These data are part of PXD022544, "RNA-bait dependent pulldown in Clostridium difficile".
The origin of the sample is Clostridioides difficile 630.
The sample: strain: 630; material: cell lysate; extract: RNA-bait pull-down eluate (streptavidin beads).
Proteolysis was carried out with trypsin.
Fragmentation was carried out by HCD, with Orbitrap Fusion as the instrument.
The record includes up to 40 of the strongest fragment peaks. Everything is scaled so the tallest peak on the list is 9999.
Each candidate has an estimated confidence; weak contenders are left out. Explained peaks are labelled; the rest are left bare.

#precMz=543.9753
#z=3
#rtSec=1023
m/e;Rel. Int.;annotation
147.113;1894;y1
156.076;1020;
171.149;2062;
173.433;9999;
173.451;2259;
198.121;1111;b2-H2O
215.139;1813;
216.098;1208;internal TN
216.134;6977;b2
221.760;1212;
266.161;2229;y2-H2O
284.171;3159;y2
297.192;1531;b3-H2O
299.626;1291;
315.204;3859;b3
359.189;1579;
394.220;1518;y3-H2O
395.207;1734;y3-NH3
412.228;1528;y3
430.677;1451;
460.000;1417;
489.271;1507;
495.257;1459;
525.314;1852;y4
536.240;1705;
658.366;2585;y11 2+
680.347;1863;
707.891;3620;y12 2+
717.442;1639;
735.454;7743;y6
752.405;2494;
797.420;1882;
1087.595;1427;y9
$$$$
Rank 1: SKVVETNHPLIQHK
Conf.: confident, 99%
Formula: C72H120N22O21
Error: +2.6 ppm
Share of listed intensity explained: 55%
Backbone bonds with an ion: 8 of 13
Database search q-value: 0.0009
Precursor neutral mass: 1628.904 Da
Order taken from the database: S1-K2, V4-E5, T6-H8, P9-L10